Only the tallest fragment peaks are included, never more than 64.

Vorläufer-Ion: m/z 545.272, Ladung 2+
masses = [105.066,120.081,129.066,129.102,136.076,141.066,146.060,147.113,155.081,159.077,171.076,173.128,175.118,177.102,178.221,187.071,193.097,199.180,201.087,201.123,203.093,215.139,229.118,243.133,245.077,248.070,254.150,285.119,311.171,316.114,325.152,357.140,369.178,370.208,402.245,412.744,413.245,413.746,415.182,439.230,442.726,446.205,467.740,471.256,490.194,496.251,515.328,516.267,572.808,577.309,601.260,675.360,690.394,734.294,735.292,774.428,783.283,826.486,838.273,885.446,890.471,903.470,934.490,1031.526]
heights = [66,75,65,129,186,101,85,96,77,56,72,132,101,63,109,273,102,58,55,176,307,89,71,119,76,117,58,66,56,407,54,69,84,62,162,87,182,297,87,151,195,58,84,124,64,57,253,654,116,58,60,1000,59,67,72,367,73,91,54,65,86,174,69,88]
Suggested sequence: ADQ[Deamidated]VC[Carbamidomethyl]INLR
Match probability: 0.99
Mods: deamidation on Q3 and carbamidomethylation on C5; Intensity explained: 33%; Bond coverage: 6 of 8; Neutral mass: 1088.529 Da
Matched peaks: a2 (159.077), y1 (175.118), b2 (187.071), b3 (316.114), y3 (402.245), b4 (415.182), y4 (515.328), y5 (675.360), y6 (774.428), y7 (903.470)

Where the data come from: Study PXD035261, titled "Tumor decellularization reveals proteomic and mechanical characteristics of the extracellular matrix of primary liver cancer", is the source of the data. The sample was taken from Homo sapiens. Proteolytic enzyme: trypsin. Instrument and fragmentation method: Orbitrap Fusion Lumos, HCD.